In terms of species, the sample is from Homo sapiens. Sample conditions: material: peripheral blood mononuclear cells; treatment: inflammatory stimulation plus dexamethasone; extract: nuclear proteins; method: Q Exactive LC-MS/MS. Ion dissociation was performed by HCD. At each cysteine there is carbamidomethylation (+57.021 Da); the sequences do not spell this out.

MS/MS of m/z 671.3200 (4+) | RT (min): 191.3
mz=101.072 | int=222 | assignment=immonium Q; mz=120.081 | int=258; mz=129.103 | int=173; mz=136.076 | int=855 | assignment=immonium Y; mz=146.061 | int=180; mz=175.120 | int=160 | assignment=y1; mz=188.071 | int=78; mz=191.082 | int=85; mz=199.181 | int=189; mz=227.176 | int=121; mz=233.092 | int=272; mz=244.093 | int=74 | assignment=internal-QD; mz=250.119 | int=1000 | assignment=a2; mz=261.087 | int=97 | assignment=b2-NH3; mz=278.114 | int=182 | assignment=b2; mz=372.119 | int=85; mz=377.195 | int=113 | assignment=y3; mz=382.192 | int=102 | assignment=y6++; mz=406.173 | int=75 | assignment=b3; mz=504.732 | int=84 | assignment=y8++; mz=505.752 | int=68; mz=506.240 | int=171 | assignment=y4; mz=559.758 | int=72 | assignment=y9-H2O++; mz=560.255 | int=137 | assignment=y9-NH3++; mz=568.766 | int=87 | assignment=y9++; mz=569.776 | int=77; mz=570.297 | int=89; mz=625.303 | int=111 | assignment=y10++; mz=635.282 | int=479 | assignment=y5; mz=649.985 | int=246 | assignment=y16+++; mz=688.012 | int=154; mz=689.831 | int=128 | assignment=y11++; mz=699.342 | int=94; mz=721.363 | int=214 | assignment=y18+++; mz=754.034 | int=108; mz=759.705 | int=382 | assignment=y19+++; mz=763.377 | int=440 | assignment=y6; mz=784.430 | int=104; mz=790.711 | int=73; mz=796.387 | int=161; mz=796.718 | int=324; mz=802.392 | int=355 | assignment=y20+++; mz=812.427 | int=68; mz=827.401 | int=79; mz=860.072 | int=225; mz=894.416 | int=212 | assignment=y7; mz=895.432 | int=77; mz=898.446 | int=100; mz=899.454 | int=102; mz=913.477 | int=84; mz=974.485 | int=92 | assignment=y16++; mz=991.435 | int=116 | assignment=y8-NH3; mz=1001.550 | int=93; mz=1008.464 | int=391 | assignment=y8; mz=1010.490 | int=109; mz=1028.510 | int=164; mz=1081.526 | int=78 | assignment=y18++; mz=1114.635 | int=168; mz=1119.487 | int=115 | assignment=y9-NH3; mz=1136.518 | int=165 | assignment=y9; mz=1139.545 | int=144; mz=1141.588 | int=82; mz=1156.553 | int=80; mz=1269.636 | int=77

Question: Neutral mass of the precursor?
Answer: Multiplying (m/z − 1.00728) by 4 gives a neutral mass of 2681.251 Da.

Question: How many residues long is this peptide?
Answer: Residues: 22.

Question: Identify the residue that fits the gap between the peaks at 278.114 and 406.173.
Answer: The residue mass of glutamine (Q) is 128.059, which matches the gap of 128.059.

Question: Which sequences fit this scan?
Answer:
#1 NYQDTIGRLQDEIQNMKEEMAR (prob. 99%)

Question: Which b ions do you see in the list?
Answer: b2 and b3.

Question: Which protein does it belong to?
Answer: Vimentin (VIM, P08670), residues 357 to 378.

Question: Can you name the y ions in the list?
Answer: y1, y3, y4, y5, y6, y7, y8, y9, y10, y11, y16, y18, y19 and y20.